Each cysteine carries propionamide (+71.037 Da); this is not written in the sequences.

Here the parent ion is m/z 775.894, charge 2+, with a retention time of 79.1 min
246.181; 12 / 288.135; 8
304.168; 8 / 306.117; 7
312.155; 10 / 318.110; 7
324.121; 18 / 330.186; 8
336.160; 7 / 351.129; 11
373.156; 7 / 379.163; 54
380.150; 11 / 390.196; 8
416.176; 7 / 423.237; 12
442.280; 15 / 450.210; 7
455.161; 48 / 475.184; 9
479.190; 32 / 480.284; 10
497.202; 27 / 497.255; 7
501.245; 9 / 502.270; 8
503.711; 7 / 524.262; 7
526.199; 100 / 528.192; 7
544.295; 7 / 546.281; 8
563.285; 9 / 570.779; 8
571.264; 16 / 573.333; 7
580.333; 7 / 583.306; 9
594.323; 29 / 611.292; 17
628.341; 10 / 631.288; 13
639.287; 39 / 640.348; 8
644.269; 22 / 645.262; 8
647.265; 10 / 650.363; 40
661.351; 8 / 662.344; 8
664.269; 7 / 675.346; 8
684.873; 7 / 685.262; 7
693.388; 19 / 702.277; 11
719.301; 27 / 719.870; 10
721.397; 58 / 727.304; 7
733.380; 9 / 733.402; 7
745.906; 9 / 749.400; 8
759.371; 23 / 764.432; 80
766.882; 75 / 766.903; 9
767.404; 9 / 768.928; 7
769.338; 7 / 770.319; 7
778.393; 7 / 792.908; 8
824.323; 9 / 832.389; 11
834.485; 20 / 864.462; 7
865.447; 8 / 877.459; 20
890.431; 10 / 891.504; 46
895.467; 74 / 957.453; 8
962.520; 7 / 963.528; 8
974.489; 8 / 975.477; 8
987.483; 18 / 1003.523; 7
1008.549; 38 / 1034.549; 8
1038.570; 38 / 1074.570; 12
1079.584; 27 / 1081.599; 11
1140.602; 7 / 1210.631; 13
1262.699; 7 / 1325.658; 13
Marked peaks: 246.181 (y2), 318.110 (internal DMA), 324.121 (b3-NH3), 455.161 (b4-NH3), 480.284 (y4), 526.199 (b5-NH3), 594.323 (y5), 639.287 (b6-NH3), 693.388 (y6), 764.432 (y7), 766.882 (parent-H2O++), 769.338 (b7-H2O), 770.319 (b7-NH3), 877.459 (y8-H2O), 895.467 (y8), 957.453 (b9), 1008.549 (y9), 1079.584 (y10), 1210.631 (y11), 1325.658 (y12)
Peptide: QPDMAIMAVNSFVK (confident, 99%)
PTMs: none | Elemental formula: C68H111N17O20S2 | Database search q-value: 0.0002 | From protein: AP-2 complex subunit beta (AP2B1, P63010) | Organism: Homo sapiens

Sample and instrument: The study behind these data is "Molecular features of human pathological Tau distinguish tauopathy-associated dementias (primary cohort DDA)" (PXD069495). Biological source: Homo sapiens. Sample conditions: material: cerebral cortex; clinical group: Alzheimer disease; extract: sarkosyl-insoluble fraction. Digestion of the proteins employed trypsin. Data acquired on timsTOF Pro.